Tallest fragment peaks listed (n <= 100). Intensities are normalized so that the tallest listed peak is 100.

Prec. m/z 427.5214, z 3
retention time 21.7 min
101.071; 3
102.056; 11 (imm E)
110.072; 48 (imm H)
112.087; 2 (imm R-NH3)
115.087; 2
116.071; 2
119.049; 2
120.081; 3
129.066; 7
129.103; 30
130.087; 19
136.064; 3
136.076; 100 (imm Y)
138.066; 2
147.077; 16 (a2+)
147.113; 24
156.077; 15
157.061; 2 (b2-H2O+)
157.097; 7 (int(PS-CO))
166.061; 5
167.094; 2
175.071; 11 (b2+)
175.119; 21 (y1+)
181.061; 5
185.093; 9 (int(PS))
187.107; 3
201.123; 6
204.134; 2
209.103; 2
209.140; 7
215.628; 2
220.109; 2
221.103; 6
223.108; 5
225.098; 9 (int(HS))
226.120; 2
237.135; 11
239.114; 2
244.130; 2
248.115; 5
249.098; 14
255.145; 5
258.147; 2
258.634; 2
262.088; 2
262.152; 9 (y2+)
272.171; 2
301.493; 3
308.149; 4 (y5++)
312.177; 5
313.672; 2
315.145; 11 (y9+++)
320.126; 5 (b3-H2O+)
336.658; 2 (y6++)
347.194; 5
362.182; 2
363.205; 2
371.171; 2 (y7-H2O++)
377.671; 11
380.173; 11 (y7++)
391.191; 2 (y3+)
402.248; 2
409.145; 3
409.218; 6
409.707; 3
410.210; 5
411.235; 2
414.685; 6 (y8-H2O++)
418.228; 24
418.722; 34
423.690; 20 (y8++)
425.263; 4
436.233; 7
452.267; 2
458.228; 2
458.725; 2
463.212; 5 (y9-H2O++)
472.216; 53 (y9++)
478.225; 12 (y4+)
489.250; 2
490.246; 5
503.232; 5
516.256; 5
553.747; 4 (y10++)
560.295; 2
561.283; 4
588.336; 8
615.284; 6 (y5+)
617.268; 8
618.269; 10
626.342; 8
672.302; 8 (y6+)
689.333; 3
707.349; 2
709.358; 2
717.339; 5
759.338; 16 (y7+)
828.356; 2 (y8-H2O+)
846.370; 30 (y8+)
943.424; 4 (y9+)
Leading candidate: SSYPSSGHSESR (0.99)
Modified residues: none
Molecular formula: C51H77N17O22
Calculated mass: 1279.5429 Da
Precursor mass error: -0.4 ppm
Explained intensity: 53%
Bonds covered: 10 of 11
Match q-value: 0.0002
From protein: HMG-box containing 4 (HMGXB4, A0A8V0YTE7)
Position in protein: 156-167
Neutral mass: 1279.542 Da
Order taken from the database: none

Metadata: Conditions of this sample: organism: Gallus gallus; fraction: high-pH fraction 7. Enzymatic digestion was performed using trypsin. Acquisition: HCD on Q Exactive.